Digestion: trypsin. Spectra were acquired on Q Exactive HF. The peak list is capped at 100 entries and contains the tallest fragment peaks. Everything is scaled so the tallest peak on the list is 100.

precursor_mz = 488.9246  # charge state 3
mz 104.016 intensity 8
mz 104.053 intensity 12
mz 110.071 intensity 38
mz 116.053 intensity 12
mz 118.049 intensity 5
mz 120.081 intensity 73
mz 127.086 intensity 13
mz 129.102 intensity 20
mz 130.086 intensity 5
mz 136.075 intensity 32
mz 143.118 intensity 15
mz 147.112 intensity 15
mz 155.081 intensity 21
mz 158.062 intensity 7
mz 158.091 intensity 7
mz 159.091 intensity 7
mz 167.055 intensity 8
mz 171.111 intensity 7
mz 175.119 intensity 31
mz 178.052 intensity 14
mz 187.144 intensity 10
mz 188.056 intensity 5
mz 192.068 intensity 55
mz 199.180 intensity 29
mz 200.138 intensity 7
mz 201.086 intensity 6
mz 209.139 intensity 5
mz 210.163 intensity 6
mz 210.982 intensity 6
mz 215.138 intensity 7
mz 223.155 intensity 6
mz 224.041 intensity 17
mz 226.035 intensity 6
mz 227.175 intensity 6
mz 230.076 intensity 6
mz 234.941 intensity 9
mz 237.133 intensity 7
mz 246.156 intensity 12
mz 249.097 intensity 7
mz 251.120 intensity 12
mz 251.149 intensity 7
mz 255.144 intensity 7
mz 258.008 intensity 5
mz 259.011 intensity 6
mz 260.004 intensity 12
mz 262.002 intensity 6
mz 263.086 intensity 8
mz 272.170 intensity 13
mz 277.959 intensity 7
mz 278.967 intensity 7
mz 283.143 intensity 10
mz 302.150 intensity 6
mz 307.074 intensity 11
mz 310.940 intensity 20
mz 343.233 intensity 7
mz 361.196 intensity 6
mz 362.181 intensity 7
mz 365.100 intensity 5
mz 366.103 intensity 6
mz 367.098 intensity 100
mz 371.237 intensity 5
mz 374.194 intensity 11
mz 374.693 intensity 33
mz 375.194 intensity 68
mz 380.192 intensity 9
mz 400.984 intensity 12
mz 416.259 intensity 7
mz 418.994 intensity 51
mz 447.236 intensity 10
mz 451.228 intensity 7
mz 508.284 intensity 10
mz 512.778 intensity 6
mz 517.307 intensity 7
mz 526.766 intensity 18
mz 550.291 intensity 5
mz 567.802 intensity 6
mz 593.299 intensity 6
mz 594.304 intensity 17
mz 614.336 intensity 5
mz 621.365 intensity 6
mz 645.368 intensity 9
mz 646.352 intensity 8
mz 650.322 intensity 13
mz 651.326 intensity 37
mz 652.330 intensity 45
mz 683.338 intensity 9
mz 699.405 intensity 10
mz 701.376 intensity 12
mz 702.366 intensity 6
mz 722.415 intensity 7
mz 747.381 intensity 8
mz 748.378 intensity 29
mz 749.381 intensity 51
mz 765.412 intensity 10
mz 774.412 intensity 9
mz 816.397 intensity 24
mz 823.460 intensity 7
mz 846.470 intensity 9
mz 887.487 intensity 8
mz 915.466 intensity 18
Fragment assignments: 175.119 -> y1; 272.170 -> y2; 371.237 -> y3; 614.336 -> y5; 701.376 -> y6; 816.397 -> y7; 915.466 -> y8; 526.766 -> y9^2+; 683.338 -> y12^2+; 171.111 -> b2; 550.291 -> b5; 158.091 -> y1-17; 255.144 -> y2-17; 143.118 -> a2; 110.071 -> H immonium; 159.091 -> W immonium
Shortlist:
* VAELHVDSGWVPR (prob. 99%)
Modifications: none
Chemical formula: C66H101N19O19
Monoisotopic mass: 1463.7521 Da
Explained intensity: 15%
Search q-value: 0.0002
Observed mass: 1463.752 Da
Residues whose order the peaks leave open: E3-L4, G9-W10